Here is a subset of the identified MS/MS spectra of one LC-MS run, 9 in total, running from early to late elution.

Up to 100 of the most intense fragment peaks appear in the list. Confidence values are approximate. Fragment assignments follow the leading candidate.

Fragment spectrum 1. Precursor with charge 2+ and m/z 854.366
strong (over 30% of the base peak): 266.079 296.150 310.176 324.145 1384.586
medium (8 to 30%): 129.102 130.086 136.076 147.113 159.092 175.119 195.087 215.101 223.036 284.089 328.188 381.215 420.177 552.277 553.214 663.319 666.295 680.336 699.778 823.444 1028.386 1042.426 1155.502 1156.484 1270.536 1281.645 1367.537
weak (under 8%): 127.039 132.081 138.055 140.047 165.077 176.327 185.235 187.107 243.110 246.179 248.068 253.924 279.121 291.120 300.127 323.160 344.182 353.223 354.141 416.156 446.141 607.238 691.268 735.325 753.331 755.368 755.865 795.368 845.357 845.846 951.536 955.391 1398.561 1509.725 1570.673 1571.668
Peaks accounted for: 147.11 [y1] | 310.18 [y2] | 381.22 [y3] | 552.28 [y5] | 680.34 [y6] | 795.37 [y7] | 955.39 [y8] | 1042.43 [y9] | 1155.50 [y10] | 1270.54 [y11] | 1384.59 [y12] | 324.15 [b2] | 553.21 [b4] | 666.30 [b5] | 753.33 [b6] | 1028.39 [b8] | 607.24 [b10(2+)] | 1398.56 [b12] | 699.78 [b12(2+)] | 129.10 [y1-H2O] | 130.09 [y1-NH3] | 420.18 [b3-H2O] | 735.33 [b6-H2O] | 691.27 [b12-NH3(2+)] | 296.15 [a2] | 845.36 [p-H2O(2+)] | 845.85 [p-NH3(2+)] | 243.11 [int. GNA] | 248.07 [int. SC(cam)] | 416.16 [int. WND] | 136.08 [imm. Y] | 159.09 [imm. W]
Peptide call: HWNDLSC(cam)DQGNAYK
Confidence in the match: 99%
Modified residues: carbamidomethylation on C7; Calculated monoisotopic mass: 1706.7107 Da; Explained intensity: 68%; Cleavages seen: 12 of 13; Order not fixed by the main ion series: H1-W2

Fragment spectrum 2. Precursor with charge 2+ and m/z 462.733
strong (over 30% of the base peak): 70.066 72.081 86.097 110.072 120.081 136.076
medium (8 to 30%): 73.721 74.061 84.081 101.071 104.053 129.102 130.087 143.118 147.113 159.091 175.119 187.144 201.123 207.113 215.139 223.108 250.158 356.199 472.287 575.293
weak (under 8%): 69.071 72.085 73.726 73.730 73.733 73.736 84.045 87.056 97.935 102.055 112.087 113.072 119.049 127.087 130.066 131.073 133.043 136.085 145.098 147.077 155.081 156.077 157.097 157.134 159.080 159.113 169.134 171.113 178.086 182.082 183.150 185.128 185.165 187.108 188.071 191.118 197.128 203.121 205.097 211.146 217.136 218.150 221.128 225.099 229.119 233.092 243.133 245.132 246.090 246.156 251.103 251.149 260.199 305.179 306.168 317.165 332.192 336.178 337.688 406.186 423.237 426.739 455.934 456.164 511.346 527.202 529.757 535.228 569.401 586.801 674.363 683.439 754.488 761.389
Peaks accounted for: 147.11 [y1] | 218.15 [y2] | 332.19 [y3] | 575.29 [y5] | 674.36 [y6] | 337.69 [y6(2+)] | 761.39 [y7] | 251.10 [b2] | 129.10 [y1-H2O] | 130.09 [y1-NH3] | 201.12 [y2-NH3] | 233.09 [b2-H2O] | 223.11 [a2] | 72.08 [imm. V] | 84.08 [imm. K-NH3] | 87.06 [imm. N] | 136.08 [imm. Y] | 159.09 [imm. W]
Peptide call: YSVGWNAK
Confidence in the match: 98%
Modified residues: none; Calculated monoisotopic mass: 923.4501 Da; Explained intensity: 31%; Cleavages seen: 6 of 7; Order not fixed by the main ion series: G4-W5

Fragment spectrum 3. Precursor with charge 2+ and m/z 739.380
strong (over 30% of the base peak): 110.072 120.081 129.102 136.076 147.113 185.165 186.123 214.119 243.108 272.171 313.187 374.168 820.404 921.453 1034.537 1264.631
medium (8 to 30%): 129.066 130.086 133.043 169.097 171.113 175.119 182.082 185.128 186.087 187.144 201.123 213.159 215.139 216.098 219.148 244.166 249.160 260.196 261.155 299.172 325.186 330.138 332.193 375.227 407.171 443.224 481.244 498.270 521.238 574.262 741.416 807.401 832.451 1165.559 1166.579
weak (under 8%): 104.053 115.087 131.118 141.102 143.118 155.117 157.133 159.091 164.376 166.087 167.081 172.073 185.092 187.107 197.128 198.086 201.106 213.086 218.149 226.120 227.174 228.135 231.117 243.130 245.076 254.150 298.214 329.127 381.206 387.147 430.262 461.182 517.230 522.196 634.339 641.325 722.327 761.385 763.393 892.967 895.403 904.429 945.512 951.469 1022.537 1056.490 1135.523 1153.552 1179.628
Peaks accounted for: 147.11 [y1] | 260.20 [y2] | 375.23 [y3] | 634.34 [y6] | 763.39 [y7] | 820.40 [y8] | 921.45 [y9] | 1034.54 [y10] | 1264.63 [y12] | 214.12 [b2] | 313.19 [b3] | 129.10 [y1-H2O] | 130.09 [y1-NH3] | 904.43 [y9-NH3] | 641.33 [b6-NH3] | 186.12 [a2] | 104.05 [imm. M]
Peptide call: NVVMLTGETSADLK
Confidence in the match: 99%
Modified residues: none; Calculated monoisotopic mass: 1476.7494 Da; Explained intensity: 36%; Cleavages seen: 10 of 13; Order not fixed by the main ion series: N1-V2, T9-A11

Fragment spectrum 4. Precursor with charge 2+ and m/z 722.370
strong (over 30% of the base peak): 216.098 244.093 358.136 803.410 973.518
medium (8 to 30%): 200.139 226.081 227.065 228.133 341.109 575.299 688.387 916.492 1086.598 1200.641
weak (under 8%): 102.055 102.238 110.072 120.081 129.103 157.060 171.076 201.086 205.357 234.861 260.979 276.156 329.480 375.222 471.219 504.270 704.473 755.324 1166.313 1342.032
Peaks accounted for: 276.16 [y2] | 375.22 [y3] | 504.27 [y4] | 575.30 [y5] | 688.39 [y6] | 803.41 [y7] | 916.49 [y8] | 973.52 [y9] | 1086.60 [y10] | 1200.64 [y11] | 244.09 [b2] | 358.14 [b3] | 471.22 [b4] | 129.10 [y1-H2O] | 226.08 [b2-H2O] | 227.07 [b2-NH3] | 341.11 [b3-NH3] | 216.10 [a2] | 200.14 [int. NL-CO] | 201.09 [int. AE] | 228.13 [int. NL] | 102.06 [imm. E]
Peptide call: NENLGIDLAEVEK
Confidence in the match: 99%
Modified residues: none; Calculated monoisotopic mass: 1442.7253 Da; Explained intensity: 88%; Cleavages seen: 10 of 12; Order not fixed by the main ion series: N1-E2, E12-K13

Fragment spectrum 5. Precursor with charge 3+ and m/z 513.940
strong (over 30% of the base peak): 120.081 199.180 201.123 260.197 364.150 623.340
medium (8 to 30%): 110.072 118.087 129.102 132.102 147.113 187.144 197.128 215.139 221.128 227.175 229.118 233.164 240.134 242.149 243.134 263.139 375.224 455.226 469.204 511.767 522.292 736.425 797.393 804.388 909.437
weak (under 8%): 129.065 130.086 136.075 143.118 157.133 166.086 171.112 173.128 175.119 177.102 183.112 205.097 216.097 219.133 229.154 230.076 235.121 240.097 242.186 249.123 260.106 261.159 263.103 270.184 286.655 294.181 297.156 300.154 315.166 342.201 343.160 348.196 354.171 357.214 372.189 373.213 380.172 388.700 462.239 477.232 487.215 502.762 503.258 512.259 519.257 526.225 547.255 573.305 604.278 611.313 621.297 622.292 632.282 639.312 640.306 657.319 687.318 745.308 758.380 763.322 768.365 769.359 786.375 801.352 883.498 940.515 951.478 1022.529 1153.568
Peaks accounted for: 147.11 [y1] | 260.20 [y2] | 375.22 [y3] | 522.29 [y4] | 623.34 [y5] | 736.43 [y6] | 883.50 [y7] | 940.52 [y8] | 372.19 [b3] | 487.22 [b4] | 657.32 [b6] | 804.39 [b7] | 129.10 [y1-H2O] | 130.09 [y1-NH3] | 242.19 [y2-H2O] | 357.21 [y3-H2O] | 240.13 [b2-H2O] | 469.20 [b4-H2O] | 639.31 [b6-H2O] | 786.38 [b7-H2O] | 343.16 [int. NDL] | 364.15 [int. TFD] | 477.23 [int. ITFD] | 120.08 [imm. F]
Peptide call: EKNDLGFITFDLK
Confidence in the match: 99%
Modified residues: none; Calculated monoisotopic mass: 1538.7981 Da; Explained intensity: 44%; Cleavages seen: 10 of 12; Order not fixed by the main ion series: E1-N3

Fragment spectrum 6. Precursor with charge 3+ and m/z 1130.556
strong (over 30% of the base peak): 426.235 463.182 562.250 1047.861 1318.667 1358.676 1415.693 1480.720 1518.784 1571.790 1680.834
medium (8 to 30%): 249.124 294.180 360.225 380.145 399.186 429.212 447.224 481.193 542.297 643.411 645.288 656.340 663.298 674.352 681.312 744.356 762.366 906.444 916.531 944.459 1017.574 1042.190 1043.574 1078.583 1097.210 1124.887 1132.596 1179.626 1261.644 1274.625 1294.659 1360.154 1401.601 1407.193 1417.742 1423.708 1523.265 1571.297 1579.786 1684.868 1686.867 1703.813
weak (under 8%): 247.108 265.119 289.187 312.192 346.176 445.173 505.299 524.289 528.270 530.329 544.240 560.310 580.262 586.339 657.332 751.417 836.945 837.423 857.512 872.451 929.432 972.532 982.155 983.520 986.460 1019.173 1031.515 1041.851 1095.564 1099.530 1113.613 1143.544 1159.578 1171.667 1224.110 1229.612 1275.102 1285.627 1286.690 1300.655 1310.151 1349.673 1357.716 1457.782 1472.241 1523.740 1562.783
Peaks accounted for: 289.19 [y3] | 360.23 [y4] | 530.33 [y6] | 643.41 [y7] | 857.51 [y9] | 972.53 [y10] | 1043.57 [y11] | 1171.67 [y12] | 586.34 [y12(2+)] | 1286.69 [y13] | 1357.72 [y14] | 836.95 [y17(2+)] | 1159.58 [y22(2+)] | 1224.11 [y23(2+)] | 1274.63 [y24(2+)] | 1310.15 [y25(2+)] | 1358.68 [y26(2+)] | 1415.69 [y27(2+)] | 1472.24 [y28(2+)] | 1571.30 [y30(2+)] | 1047.86 [y30(3+)] | 249.12 [b2] | 346.18 [b3] | 447.22 [b4] | 560.31 [b5] | 674.35 [b6] | 1349.67 [y26-H2O(2+)] | 1407.19 [y27-NH3(2+)] | 1562.78 [y30-NH3(2+)] | 429.21 [b4-H2O] | 542.30 [b5-H2O] | 656.34 [b6-H2O] | 657.33 [b6-NH3] | 1124.89 [p-NH3(3+)] | 294.18 [int. PTL-H2O] | 312.19 [int. PTL] | 399.19 [int. PATE] | 426.24 [int. PTLN] | 1571.79 [y30(2+) iso1]
Peptide call: TFPTLNPATEEKIC(cam)DVSEADKADVDIAVAAAK
Confidence in the match: 90%
Modified residues: carbamidomethylation on C14; Calculated monoisotopic mass: 3388.6708 Da; Explained intensity: 41%; Cleavages seen: 20 of 31; Order not fixed by the main ion series: T1-F2, E11-D15, V16-E18, V24-D25, A27-V28, A30-K32

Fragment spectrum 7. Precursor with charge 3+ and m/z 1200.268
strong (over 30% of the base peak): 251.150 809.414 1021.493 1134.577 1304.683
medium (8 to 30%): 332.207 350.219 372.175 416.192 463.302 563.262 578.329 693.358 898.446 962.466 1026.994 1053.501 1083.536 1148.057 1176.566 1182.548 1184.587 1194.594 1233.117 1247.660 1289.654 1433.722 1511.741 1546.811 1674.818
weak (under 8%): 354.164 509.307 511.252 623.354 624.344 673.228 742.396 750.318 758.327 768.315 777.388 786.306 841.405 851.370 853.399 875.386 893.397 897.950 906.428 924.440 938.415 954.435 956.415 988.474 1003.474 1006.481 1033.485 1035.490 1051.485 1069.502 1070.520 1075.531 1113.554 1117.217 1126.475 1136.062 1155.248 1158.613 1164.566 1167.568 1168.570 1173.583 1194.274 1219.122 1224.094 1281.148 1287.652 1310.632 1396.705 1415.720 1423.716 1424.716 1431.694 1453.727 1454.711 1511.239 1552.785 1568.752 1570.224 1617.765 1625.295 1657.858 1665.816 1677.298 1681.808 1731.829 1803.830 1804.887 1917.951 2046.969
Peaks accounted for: 509.31 [y4] | 623.35 [y5] | 809.41 [y7] | 924.44 [y8] | 1021.49 [y9] | 511.25 [y9(2+)] | 1134.58 [y10] | 1247.66 [y11] | 624.34 [y11(2+)] | 1304.68 [y12] | 1433.72 [y13] | 1546.81 [y14] | 1804.89 [y16] | 1453.73 [y25(2+)] | 1511.24 [y26(2+)] | 1568.75 [y27(2+)] | 1625.30 [y28(2+)] | 1674.82 [y29(2+)] | 251.15 [b2] | 350.22 [b3] | 463.30 [b4] | 578.33 [b5] | 693.36 [b6] | 853.40 [b7] | 954.44 [b8] | 1053.50 [b9] | 1182.55 [b10] | 1310.63 [b11] | 1423.72 [b12] | 1552.79 [b13] | 1681.81 [b14] | 841.41 [b14(2+)] | 897.95 [b15(2+)] | 962.47 [b16(2+)] | 1026.99 [b17(2+)] | 1083.54 [b18(2+)] | 1148.06 [b19(2+)] | 1176.57 [b20(2+)] | 1233.12 [b21(2+)] | 1289.65 [b22(2+)] | 906.43 [y8-H2O] | 1003.47 [y9-H2O] | 1287.65 [y12-NH3] | 1415.72 [y13-H2O] | 1657.86 [y15-H2O] | 1136.06 [y20-H2O(2+)] | 1665.82 [y29-H2O(2+)] | 332.21 [b3-H2O] | 1035.49 [b9-H2O] | 1167.57 [b20-H2O(2+)] | 1224.09 [b21-H2O(2+)] | 1281.15 [b22-NH3(2+)] | 1194.27 [p-H2O(3+)] | 1194.59 [p-NH3(3+)] | 354.16 [int. IEE-H2O] | 372.18 [int. IEE] | 898.45 [b15(2+) iso1] | 1424.72 [b12 iso1] | 1511.74 [y26(2+) iso1]
Peptide call: HIVLDDC(cam)TVEKIEELEELEGILPDGENSFKK
Confidence in the match: 99%
Modified residues: carbamidomethylation on C7; Calculated monoisotopic mass: 3597.7760 Da; Explained intensity: 79%; Cleavages seen: 25 of 30; Order not fixed by the main ion series: H1-I2, G25-E26, S28-K31

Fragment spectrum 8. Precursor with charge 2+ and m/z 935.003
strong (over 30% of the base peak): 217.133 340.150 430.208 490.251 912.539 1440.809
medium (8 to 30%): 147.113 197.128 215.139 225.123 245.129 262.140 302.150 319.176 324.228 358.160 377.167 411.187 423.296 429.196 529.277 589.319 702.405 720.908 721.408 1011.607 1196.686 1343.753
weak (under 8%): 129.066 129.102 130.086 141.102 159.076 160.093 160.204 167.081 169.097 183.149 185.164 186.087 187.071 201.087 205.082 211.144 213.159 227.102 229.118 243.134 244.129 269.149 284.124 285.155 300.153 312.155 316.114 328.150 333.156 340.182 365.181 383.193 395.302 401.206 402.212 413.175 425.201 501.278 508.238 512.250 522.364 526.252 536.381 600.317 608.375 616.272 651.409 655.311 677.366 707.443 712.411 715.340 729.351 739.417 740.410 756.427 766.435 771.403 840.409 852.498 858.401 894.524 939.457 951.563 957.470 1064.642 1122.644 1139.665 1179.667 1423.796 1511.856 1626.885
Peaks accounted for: 147.11 [y1] | 262.14 [y2] | 377.17 [y3] | 490.25 [y4] | 589.32 [y5] | 702.41 [y6] | 912.54 [y8] | 1011.61 [y9] | 1139.67 [y10] | 1196.69 [y11] | 1343.75 [y12] | 1440.81 [y13] | 720.91 [y13(2+)] | 1511.86 [y14] | 756.43 [y14(2+)] | 1626.89 [y15] | 243.13 [b2] | 358.16 [b3] | 429.20 [b4] | 526.25 [b5] | 858.40 [b8] | 957.47 [b9] | 129.10 [y1-H2O] | 130.09 [y1-NH3] | 244.13 [y2-H2O] | 894.52 [y8-H2O] | 1122.64 [y10-NH3] | 1179.67 [y11-NH3] | 225.12 [b2-H2O] | 340.15 [b3-H2O] | 411.19 [b4-H2O] | 508.24 [b5-H2O] | 655.31 [b6-H2O] | 939.46 [b9-H2O] | 215.14 [a2] | 401.21 [a4] | 141.10 [int. AP-CO] | 159.08 [int. DA-CO] | 169.10 [int. AP] | 183.15 [int. PL-CO] | 185.16 [int. LV-CO] | 186.09 [int. GQ] | 187.07 [int. DA] | 197.13 [int. VP] | 211.14 [int. PL] | 213.16 [int. LV] | 217.13 [int. PF-CO] | 229.12 [int. ID] | 245.13 [int. PF] | 284.12 [int. DAP] | 285.16 [int. GQV] | 300.15 [int. IDA] | 302.15 [int. PFG] | 324.23 [int. PLL] | 333.16 [int. FGQ] | 423.30 [int. VPLL] | 430.21 [int. PFGQ] | 529.28 [int. PFGQV] | 536.38 [int. PLLVI] | 651.41 [int. PLLVID] | 721.41 [y13(2+) iso1]
Peptide call: EIDAPFGQVPLLVIDDK
Confidence in the match: 99%
Modified residues: none; Calculated monoisotopic mass: 1867.9931 Da; Explained intensity: 86%; Cleavages seen: 14 of 16; Order not fixed by the main ion series: E1-I2, P10-L11

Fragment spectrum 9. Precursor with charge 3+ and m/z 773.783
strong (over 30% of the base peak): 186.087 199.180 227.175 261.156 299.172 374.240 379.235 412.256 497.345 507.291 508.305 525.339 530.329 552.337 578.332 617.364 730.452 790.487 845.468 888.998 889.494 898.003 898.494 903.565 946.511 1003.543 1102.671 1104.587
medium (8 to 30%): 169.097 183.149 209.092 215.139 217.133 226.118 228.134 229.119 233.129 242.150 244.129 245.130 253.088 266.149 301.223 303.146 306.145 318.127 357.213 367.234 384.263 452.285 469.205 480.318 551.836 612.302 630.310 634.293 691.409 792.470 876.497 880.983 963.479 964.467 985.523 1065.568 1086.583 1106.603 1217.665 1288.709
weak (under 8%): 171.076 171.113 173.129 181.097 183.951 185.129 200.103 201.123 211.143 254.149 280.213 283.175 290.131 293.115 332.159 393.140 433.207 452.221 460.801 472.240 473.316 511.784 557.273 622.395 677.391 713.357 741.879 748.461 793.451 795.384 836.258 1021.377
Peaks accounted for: 261.16 [y2] | 374.24 [y3] | 473.32 [y4] | 530.33 [y5] | 617.36 [y6] | 730.45 [y7] | 845.47 [y8] | 946.51 [y9] | 1003.54 [y10] | 1104.59 [y11] | 1217.67 [y12] | 1288.71 [y13] | 898.00 [y18(2+)] | 227.18 [b2] | 412.26 [b4] | 525.34 [b5] | 622.40 [b6] | 790.49 [b8] | 903.57 [b9] | 1102.67 [b11] | 244.13 [y2-NH3] | 357.21 [y3-NH3] | 985.52 [y10-H2O] | 1086.58 [y11-H2O] | 889.00 [y18-H2O(2+)] | 889.49 [y18-NH3(2+)] | 199.18 [a2] | 384.26 [a4] | 497.35 [a5] | 169.10 [int. PA] | 171.11 [int. LG] | 173.13 [int. LS-CO] | 183.15 [int. LP-CO] | 185.13 [int. AI] | 186.09 [int. GQ] | 200.10 [int. QA] | 201.12 [int. LS] | 211.14 [int. LP] | 215.14 [int. LT] | 228.13 [int. LN] | 229.12 [int. DL] | 242.15 [int. QL] | 266.15 [int. PPA] | 299.17 [int. LGQ] | 379.24 [int. LPPA] | 507.29 [int. PPAIQ] | 578.33 [int. PPAIQA]
Peptide call: LLGQLPPAIQALTGTDLSGVLNK
Confidence in the match: 99%
Modified residues: none; Calculated monoisotopic mass: 2318.3209 Da; Explained intensity: 73%; Cleavages seen: 18 of 22; Order not fixed by the main ion series: G3-Q4, P7-A8, N22-K23

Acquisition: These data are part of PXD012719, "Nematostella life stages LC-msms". Taxonomy: Nematostella vectensis. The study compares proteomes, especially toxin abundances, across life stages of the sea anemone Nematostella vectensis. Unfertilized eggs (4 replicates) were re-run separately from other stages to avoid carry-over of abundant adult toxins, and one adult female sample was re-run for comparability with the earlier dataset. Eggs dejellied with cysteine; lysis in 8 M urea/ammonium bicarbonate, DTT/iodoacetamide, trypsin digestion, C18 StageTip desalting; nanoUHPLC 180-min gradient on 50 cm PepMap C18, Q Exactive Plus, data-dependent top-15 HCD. Enzymatic digestion was performed using trypsin. Fragmentation technique: HCD.